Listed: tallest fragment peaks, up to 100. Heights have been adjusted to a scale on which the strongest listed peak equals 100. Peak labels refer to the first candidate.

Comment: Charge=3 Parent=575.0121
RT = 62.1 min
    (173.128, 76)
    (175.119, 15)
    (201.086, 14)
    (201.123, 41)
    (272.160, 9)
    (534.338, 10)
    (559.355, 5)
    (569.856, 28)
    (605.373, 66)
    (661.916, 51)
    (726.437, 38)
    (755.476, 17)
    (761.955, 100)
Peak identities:
y(1)	175.119
y(5)	559.355
y(7)	755.476
y(10)++	534.338
y(11)++	569.856
y(12)++	605.373
y(13)++	661.916
y(14)++	726.437
y(15)++	761.955
b(2)	201.123
b(3)	272.160
a(2)	173.128
int AE	201.086
Proposed sequence: SLAELAAGRVPVVTLAR (confident, 99%)
Formula: C76H135N23O22
Mass error: -0.4 ppm
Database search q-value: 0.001
Observed mass: 1722.014 Da

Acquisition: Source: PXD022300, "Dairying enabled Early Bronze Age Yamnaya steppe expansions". Recorded for this sample: organism: Homo sapiens; material: dental calculus (ancient). The digesting enzyme was trypsin. Instrument | Q Exactive HF.